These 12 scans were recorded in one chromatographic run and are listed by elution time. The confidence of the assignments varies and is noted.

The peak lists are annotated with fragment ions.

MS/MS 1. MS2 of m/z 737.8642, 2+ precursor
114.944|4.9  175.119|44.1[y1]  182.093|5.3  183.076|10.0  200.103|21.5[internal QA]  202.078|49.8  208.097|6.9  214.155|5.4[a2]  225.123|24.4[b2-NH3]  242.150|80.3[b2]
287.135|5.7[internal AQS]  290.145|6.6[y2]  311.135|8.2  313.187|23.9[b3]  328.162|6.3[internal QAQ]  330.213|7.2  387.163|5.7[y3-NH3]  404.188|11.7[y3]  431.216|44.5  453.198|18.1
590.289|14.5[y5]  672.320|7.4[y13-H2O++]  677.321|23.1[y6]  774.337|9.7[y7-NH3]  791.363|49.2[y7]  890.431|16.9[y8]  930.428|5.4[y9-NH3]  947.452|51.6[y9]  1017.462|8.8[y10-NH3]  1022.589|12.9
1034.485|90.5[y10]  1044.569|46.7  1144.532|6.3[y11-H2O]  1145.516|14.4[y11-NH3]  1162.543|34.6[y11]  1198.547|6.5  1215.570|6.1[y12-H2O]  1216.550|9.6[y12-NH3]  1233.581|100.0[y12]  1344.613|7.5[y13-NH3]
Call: IQAQSGVNSSVNDR
Reliability: 99%
Next best: -
Mods: none
Formula: C58H99N21O24
Backbone bonds with an ion: 11 of 13

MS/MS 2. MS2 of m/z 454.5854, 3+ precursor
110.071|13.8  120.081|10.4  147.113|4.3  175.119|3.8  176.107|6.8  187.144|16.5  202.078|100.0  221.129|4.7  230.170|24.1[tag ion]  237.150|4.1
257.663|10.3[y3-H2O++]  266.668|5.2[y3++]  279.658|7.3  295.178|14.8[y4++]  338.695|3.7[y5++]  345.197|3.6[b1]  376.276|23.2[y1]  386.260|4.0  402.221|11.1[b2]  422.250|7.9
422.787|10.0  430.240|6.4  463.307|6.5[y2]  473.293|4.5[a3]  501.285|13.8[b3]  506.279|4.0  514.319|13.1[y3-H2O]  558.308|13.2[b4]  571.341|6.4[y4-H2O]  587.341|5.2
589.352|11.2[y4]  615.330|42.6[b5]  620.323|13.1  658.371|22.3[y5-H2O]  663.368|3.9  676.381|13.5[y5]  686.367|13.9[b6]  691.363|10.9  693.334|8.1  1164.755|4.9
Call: (tmt)-DGVGGASGS(-h2o)SK(tmt)
Reliability: 85%
Next best: something unlisted, probability 15%
Mods: a TMT 6/10/11-plex tag on the N-terminus, dehydration on S9 and a TMT 6/10/11-plex tag on K11
Formula: C51[13C]8H98N14[15N]2O20
Backbone bonds with an ion: 10 of 10

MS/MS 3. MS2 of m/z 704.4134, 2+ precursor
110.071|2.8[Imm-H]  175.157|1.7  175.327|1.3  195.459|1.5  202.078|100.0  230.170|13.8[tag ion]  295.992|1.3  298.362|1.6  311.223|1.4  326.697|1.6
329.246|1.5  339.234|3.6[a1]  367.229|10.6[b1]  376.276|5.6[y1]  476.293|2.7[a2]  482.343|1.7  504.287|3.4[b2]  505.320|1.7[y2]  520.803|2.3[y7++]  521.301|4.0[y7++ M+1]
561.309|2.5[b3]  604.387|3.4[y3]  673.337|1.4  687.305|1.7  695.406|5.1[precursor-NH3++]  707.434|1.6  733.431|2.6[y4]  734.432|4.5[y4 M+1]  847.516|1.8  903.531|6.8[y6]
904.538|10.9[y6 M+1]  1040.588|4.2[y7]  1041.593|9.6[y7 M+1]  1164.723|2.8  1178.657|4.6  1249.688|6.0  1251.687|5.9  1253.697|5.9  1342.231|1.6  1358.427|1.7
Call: (tmt)-HHGIEVEK(tmt) selected as M+1
Reliability: 99%
Next best: -
Mods: a TMT 6/10/11-plex tag on the N-terminus and a TMT 6/10/11-plex tag on K8
Formula: C57[13C]8H105N15[15N]2O17
Backbone bonds with an ion: 7 of 7

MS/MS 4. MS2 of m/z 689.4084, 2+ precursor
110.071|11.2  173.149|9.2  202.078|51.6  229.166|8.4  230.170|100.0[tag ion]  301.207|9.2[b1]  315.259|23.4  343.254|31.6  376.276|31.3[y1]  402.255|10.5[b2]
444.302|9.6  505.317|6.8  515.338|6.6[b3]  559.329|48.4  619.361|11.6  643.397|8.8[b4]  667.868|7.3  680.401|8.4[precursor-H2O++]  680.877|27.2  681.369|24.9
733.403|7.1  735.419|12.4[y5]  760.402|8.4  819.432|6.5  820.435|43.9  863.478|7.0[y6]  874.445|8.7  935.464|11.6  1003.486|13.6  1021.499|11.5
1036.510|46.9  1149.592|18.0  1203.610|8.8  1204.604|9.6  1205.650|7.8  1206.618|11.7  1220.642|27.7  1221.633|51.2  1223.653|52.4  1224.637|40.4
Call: (tmt)-ATLQSGQSK(tmt)
Reliability: 75%
Next best: something unlisted, probability 25%

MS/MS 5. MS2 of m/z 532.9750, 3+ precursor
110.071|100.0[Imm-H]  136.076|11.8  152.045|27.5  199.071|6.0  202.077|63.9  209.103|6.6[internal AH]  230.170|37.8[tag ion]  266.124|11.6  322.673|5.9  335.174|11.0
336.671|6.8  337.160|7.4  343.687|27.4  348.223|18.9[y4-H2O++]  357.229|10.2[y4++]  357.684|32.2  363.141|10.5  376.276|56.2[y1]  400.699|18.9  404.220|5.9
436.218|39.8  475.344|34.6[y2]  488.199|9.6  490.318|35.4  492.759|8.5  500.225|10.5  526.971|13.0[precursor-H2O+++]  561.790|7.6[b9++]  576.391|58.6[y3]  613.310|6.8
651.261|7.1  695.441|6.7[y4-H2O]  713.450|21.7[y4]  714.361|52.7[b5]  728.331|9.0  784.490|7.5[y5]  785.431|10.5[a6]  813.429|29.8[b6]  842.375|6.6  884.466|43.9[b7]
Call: (tmt)-ET(-h2o)ANSVAHTVK(tmt)
Reliability: 50%
Next best: (tmt)-ETANS(-h2o)VAHTVK(tmt), probability 25%; (tmt)-E(-h2o)TANSVAHTVK(tmt), probability 15%
From protein: YtxH domain-containing protein (EU348_22025, A0A411DTI9)

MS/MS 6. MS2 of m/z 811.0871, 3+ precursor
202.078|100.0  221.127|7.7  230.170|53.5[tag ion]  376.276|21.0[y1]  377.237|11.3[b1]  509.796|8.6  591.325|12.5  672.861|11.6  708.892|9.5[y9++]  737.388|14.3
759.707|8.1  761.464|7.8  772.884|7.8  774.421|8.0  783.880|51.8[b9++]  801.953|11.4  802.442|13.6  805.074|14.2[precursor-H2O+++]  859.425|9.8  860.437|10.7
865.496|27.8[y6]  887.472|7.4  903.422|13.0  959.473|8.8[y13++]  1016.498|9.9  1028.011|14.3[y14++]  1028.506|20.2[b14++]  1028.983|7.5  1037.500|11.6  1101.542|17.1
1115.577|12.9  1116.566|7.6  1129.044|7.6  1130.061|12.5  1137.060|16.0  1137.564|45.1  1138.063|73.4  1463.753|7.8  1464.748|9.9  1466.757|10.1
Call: (tmt)-FHNEEEK(tmt)GDAAFAEK(tmt) and a sodium ion in place of a proton (+21.982 Da), position not fixed by the fragments
Reliability: 40%
Next best: something unlisted, probability 60%

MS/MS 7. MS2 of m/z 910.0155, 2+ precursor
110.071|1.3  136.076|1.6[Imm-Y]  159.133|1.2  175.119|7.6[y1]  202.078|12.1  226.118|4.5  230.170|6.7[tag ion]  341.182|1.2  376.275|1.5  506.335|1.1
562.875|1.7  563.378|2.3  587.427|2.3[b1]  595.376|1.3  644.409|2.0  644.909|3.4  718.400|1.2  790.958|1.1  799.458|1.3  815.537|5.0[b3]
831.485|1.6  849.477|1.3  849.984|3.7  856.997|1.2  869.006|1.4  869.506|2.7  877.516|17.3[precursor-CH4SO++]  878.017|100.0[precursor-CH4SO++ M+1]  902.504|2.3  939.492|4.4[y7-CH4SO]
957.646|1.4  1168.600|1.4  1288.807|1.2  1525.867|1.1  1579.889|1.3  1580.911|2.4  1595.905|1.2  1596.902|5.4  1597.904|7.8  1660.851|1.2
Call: (tmt)-K(tmt)LDM(ox)IIYYER selected as M+1
Reliability: 25%
Next best: something unlisted, probability 75%

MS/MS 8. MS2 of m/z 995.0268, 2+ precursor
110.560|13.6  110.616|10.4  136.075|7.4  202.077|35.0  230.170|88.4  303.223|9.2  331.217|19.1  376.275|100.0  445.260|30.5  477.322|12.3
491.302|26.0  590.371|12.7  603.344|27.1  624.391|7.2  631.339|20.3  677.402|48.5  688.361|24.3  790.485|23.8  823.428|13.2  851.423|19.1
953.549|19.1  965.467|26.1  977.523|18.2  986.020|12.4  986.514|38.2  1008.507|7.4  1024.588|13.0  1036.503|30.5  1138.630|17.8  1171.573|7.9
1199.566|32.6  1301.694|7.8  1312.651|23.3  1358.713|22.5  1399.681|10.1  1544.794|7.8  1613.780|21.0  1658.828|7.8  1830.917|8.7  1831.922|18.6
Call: unidentified

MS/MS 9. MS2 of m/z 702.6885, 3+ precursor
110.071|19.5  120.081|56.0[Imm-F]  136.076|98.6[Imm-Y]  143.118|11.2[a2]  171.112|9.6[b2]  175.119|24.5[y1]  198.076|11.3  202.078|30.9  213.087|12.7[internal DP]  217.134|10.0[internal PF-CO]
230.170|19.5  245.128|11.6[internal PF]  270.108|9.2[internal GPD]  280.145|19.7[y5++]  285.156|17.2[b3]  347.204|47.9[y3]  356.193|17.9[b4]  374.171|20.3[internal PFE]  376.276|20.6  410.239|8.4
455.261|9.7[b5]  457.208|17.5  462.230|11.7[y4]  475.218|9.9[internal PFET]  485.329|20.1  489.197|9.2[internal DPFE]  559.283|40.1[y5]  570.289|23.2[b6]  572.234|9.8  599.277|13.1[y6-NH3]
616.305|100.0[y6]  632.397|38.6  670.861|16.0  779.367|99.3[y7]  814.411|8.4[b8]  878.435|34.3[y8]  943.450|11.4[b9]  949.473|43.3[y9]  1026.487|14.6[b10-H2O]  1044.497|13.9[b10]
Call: LGNAVDPFETLAVYGPDATR
Reliability: 99%
Next best: -
Mods: none
Formula: C94H144N24O31
Backbone bonds with an ion: 16 of 19
From protein: Isoleucine--tRNA ligase (ileS, A0A411DNW4)

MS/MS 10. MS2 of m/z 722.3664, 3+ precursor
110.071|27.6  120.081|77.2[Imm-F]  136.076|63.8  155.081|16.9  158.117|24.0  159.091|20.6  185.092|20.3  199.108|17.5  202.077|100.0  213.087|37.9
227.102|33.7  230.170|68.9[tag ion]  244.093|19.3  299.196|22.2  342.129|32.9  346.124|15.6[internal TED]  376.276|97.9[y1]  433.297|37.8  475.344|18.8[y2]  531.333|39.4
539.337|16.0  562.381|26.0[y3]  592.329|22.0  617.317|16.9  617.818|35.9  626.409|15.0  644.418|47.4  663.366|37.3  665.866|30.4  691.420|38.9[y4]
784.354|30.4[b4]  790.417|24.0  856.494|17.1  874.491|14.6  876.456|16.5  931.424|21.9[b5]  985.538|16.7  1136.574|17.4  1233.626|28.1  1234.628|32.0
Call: (tmt)-FMM(ox)EFVTEDVESVK(tmt)
Reliability: 40%
Next best: (tmt)-FM(ox)MEFVTEDVESVK(tmt), probability 40%; something unlisted, probability 20%

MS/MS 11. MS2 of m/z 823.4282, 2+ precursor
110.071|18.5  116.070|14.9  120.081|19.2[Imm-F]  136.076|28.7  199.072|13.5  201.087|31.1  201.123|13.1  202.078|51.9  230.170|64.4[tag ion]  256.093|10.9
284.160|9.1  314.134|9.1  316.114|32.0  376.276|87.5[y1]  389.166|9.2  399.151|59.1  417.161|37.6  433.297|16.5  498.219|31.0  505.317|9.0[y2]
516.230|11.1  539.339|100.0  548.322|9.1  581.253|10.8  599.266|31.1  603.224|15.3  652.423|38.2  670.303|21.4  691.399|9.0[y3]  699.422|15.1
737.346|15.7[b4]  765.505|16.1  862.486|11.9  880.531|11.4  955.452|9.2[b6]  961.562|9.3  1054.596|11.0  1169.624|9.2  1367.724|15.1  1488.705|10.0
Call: (tmt)-MNFDFAWEK(tmt)
Reliability: 98%
Next best: -
Mods: a TMT 6/10/11-plex tag on the N-terminus and a TMT 6/10/11-plex tag on K9
Formula: C72[13C]8H114N14[15N]2O19S
Backbone bonds with an ion: 4 of 8

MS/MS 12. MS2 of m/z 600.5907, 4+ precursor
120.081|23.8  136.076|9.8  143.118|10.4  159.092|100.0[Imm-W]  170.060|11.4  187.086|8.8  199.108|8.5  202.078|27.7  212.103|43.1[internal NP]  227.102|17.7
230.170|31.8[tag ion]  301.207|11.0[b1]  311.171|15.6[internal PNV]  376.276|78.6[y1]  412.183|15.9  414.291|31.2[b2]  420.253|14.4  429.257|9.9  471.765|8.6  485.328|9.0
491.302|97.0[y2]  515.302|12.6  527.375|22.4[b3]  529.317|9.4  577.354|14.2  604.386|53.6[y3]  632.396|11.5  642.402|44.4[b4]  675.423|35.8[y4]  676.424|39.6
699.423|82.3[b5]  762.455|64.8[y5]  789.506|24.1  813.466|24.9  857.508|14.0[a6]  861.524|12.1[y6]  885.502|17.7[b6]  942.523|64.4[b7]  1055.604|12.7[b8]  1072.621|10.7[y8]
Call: (tmt)-AILDGWGLGTNPNVSAIDK(tmt)
Reliability: 99%
Next best: -
Mods: a TMT 6/10/11-plex tag on the N-terminus and a TMT 6/10/11-plex tag on K19
Formula: C102[13C]8H177N25[15N]2O32
Backbone bonds with an ion: 15 of 18
From protein: 2,3-bisphosphoglycerate-independent phosphoglycerate mutase (gpmI, A0A411DTC7)

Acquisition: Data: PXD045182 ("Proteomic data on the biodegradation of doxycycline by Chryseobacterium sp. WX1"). Sample: Chryseobacterium sp. P567. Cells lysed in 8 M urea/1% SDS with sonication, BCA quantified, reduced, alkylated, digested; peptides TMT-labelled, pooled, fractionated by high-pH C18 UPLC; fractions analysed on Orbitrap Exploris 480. The sample: strain: WX1; material: cells; time: 24 h; medium: doxycycline degradation medium. Proteins were cut into peptides with trypsin. Instrument and fragmentation method: Orbitrap Exploris 480, HCD.